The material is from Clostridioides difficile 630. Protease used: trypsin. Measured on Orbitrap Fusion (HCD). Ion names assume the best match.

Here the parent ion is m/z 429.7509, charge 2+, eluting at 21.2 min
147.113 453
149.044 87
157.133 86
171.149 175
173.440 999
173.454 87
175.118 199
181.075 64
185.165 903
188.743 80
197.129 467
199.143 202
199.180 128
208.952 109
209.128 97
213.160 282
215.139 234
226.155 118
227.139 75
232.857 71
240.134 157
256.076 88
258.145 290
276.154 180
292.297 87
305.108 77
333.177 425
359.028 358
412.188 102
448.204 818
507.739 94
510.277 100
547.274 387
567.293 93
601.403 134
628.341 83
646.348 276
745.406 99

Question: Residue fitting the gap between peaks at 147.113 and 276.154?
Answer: They sit 129.041 apart, and that matches glutamate (E) (residue mass 129.043).

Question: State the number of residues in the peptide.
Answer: Residues: 8.

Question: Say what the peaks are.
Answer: 147.113: y(1), 171.149: int VV-28, 185.165: a(2), 199.143: int VV, 213.160: b(2), 258.145: y(2)-18, 276.154: y(2), 333.177: y(3), 448.204: y(4), 547.274: y(5), 628.341: y(6)-18, 646.348: y(6), 745.406: y(7)

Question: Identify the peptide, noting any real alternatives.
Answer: IVVVN(+0.98)GEK
Estimated confidence: very strong, 99%
Alternatives: none

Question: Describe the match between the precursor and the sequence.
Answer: The theoretical value, m/z 429.7502, yields a relative error of +1.6 ppm.